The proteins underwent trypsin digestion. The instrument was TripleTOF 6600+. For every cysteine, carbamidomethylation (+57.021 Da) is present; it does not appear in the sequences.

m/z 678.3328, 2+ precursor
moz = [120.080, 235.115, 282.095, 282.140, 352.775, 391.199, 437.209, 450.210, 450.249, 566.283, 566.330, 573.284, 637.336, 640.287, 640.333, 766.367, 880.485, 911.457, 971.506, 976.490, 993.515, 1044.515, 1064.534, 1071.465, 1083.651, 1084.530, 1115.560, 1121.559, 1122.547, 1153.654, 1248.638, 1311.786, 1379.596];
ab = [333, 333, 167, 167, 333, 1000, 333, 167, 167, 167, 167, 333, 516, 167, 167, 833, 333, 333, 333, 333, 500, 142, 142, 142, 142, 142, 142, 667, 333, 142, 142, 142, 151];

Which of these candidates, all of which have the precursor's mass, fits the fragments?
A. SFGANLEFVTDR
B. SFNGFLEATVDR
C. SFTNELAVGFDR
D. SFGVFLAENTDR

It's A: SFGANLEFVTDR. b and y ions matched: 6 for A, 1 for B, 2 for C and 3 for D.

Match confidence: very high, 99%
Peak labels: 120.080: F immonium, 391.199: y3, 637.336: y5, 766.367: y6, 976.490: y8-NH3, 993.515: y8, 1064.534: y9, 1121.559: y10